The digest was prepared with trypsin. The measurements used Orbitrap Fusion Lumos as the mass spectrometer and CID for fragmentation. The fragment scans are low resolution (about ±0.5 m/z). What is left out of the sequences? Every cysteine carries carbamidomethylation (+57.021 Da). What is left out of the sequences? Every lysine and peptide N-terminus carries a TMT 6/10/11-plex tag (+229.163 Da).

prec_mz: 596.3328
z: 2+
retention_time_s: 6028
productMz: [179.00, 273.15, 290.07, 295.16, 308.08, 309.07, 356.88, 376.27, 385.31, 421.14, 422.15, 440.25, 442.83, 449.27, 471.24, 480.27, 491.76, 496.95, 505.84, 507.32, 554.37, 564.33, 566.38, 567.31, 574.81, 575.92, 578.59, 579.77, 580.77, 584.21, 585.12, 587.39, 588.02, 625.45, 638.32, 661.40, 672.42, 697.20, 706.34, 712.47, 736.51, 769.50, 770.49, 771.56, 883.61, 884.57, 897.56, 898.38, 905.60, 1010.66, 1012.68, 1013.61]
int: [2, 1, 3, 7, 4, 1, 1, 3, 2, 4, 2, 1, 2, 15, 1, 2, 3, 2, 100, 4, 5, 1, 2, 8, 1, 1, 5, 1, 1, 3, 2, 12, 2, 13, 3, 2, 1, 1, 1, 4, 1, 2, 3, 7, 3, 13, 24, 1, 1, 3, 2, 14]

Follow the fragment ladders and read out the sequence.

Precursor (2+) at m/z 596.3328: neutral mass 1190.651 Da.

For the y series, read from the C-terminus and start from water plus a proton (19.018):
y2 295.16: +276.14 = a mass that would fit E + F, or E + M(+15.99), or L/I + Y
y4 480.27: +185.11 = a mass that would fit A + N, or G + Q
y5 567.31: +87.04 = S
y6 638.32: +71.01 = A
MH+ exceeds the last y ion by 553.34, corresponding to a gap of unknown composition

The b ladder begins at 1.007 (a proton) and is read from the N-terminus:
b? 554.37: +553.36 = a gap of unknown composition
b? 625.45: +71.08 = A
b? 712.47: +87.02 = S
b? 769.50: +57.03 = G
b? 897.56: +128.06 = Q
b? 1010.66: +113.10 = L/I
Mass difference, last b ion to MH+ minus H2O: 162.99 = Y

Combined: {553.36}ASGQLY. These steps give only the mass of each gap. L = Leu or Ile.

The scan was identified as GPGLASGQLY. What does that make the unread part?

553.36: (tmt)-GPGL, 553.343 by calculation
Total: 1190.650 Da calculated, 1190.651 Da from the precursor.

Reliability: firm
Peak identities: y2+ at 295.16, y4+ at 480.27, b4+ at 554.37, y5+ at 567.31, precursor-H2O++ at 587.39, b5+ at 625.45, y6+ at 638.32, b6+ at 712.47, b7+ at 769.50, b8+ at 897.56, b8+ isotope at 898.38, b9+ at 1010.66